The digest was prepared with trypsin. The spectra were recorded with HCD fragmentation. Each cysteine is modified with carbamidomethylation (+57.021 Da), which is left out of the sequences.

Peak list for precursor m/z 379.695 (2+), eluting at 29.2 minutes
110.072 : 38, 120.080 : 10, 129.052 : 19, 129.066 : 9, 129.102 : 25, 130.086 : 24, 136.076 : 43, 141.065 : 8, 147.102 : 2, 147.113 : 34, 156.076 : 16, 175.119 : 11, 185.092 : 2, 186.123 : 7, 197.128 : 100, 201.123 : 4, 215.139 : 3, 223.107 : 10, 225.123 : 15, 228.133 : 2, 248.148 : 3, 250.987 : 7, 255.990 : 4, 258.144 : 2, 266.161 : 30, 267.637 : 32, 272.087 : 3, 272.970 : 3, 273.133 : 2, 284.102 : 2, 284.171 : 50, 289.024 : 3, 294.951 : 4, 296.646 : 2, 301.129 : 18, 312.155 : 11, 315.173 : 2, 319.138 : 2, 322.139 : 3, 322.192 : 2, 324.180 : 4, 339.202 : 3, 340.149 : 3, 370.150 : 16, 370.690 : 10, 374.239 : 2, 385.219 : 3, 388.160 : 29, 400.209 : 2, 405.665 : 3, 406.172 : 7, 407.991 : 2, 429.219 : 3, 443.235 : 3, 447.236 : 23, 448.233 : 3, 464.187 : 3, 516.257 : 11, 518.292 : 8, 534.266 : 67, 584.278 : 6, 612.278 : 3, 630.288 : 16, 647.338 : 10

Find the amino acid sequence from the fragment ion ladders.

The uncharged mass of the precursor at m/z 379.695 (2+) is 757.375 Da.

The y ladder begins at 19.018 (water plus a proton) and is read from the C-terminus:
y1 147.113: +128.095 = K
y2 284.171: +137.058 = H
y3 447.236: +163.065 = Y
y4 534.266: +87.030 = S
From the last y ion to the intact peptide (MH+): 224.12 = a gap, not read here

Stepping through the b ions from the N-terminus, beginning from a proton (1.007):
b? 225.123: +224.116 = a gap, not read here
b? 312.155: +87.032 = S
b? 612.278: +300.123 = a gap (could be H + Y, or N + W, in either order)
Last b ion to MH+ minus water: 128.09 = K

Partial sequence: [224.116]SYHK.

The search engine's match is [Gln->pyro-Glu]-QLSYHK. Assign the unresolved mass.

[Gln->pyro-Glu]-QL accounts for the 224.116 gap (calc. 224.116).
Peptide mass: 757.376 Da (calculated).

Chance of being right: 0.98
Peak identities: a2 = 197.128, y4 = 534.266, y2 = 284.171, imm. Y = 136.076, imm. H = 110.072, y1 = 147.113, y4(2+) = 267.637, y2-H2O = 266.161, internal-SYH = 388.160, y1-H2O = 129.102, y1-NH3 = 130.086, y3 = 447.236, internal-YH = 301.129, internal-SYH-H2O = 370.150, b2 = 225.123, y4-H2O = 516.257, b3 = 312.155, precursor-H2O(2+) = 370.690, a5 = 584.278, y5(2+) = 324.180, internal-LS = 201.123, b5 = 612.278, internal-YH-CO = 273.133, y5-H2O(2+) = 315.173